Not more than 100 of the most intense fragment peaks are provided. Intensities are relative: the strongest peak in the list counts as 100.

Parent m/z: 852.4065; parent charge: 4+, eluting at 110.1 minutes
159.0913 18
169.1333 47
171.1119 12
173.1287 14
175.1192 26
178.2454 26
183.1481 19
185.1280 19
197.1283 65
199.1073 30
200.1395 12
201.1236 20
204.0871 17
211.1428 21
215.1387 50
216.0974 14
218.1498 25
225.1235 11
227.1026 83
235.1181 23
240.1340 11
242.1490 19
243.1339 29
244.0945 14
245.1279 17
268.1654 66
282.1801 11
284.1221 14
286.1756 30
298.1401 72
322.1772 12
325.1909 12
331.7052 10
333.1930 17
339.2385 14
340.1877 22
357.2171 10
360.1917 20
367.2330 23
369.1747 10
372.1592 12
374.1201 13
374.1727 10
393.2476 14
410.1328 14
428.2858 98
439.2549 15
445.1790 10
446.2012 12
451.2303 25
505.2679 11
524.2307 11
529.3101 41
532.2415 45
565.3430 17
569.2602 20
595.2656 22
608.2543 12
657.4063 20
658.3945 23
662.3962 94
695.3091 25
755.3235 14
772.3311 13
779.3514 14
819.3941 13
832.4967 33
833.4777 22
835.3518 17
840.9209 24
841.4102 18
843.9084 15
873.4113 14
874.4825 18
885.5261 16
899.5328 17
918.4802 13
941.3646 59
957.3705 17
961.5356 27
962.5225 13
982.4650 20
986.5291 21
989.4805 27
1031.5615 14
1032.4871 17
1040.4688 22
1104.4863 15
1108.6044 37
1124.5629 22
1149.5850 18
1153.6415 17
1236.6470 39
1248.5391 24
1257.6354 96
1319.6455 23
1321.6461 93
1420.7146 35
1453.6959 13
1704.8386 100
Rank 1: ELPVYGDYMDVFPEAPEAM[Oxidation]QFEGLPHPLAK
Certainty: fairly confident, 90%
Modifications: oxidation on M19 | Formula: C157H228N34O47S2 | Theoretical neutral mass: 3405.5938 Da | Share of listed intensity explained: 31% | Backbone bonds with an ion: 12 of 29 | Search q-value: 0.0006 | Observed mass: 3405.597 Da | Residues the ladder does not order: E1-L2, Y5-F12, P13-A15, P16-Q20, G23-L24, P27-L28, A29-K30
What each peak is: y2 at 218.1498 | y4 at 428.2858 | y5 at 565.3430 | y6 at 662.3962 | y6²⁺ at 331.7052 | y8 at 832.4967 | y9 at 961.5356 | y10 at 1108.6044 | y15²⁺ at 840.9209 | y18²⁺ at 989.4805 | b2 at 243.1339 | b3 at 340.1877 | b4 at 439.2549 | y2-H2O at 200.1395 | y2-NH3 at 201.1236 | b2-H2O at 225.1235 | b3-H2O at 322.1772 | a2 at 215.1387 | internal-GLP at 268.1654 | internal-PLA at 282.1801 | internal-PEA at 298.1401 | internal-PVY at 360.1917 | internal-APEA at 369.1747 | internal-FPE at 374.1727 | internal-PEAPE at 524.2307 | internal-PVYGD at 532.2415

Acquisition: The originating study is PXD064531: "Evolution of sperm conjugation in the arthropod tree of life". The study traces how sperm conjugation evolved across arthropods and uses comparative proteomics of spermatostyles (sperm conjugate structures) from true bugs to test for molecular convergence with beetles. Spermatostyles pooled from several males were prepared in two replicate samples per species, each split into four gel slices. Experimental condition: organism: Cuerna striata; material: spermatostyles (pooled from several males); extract: SDS-PAGE gel slice, in-gel tryptic digest; fraction: gel slice 2. The protein sample was treated with trypsin for digestion. Data acquired on Orbitrap Fusion Lumos.